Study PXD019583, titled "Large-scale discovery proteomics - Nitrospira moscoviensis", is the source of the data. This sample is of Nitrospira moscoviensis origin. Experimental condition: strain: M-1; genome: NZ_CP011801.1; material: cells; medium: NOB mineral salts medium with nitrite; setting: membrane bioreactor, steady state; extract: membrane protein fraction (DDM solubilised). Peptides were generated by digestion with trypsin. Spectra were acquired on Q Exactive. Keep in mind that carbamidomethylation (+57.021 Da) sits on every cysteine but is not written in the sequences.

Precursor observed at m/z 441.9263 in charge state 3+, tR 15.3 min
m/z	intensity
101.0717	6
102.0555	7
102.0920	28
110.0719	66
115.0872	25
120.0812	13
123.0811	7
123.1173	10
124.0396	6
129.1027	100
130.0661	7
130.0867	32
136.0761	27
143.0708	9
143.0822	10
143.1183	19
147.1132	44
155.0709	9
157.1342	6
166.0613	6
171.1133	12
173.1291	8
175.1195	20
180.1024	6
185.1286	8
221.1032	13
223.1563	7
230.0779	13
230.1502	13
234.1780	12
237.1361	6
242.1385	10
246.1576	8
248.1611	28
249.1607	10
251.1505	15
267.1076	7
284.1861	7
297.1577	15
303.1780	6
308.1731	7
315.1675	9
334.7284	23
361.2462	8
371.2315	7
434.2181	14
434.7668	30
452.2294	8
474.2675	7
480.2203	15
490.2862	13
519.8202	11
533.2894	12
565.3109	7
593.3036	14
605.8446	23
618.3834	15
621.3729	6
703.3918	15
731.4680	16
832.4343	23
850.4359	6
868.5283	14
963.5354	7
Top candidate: IGDGIHLKEITK, probability 0.99
Mods: none; Theoretical neutral mass: 1322.7558 Da; Cleavages seen: 10 of 11; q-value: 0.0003; Protein's organism: Nitrospira moscoviensis; Observed mass: 1322.757 Da
Marked peaks:
imm. E 102.0555
imm. H 110.0719
y1-H2O 129.1027
y1-NH3 130.0867
a2 143.1183
y1 147.1132
b2 171.1133
internal GDG 230.0779
y2-H2O 230.1502
y4-NH3^2+ 237.1361
y2 248.1611
b6^2+ 297.1577
internal GIH 308.1731
y3 361.2462
internal LKE 371.2315
y7^2+ 434.7668
y4 490.2862
y9^2+ 519.8202
a6 565.3109
b6 593.3036
y11^2+ 605.8446
y5 618.3834
y6 731.4680
y7 868.5283
b9 963.5354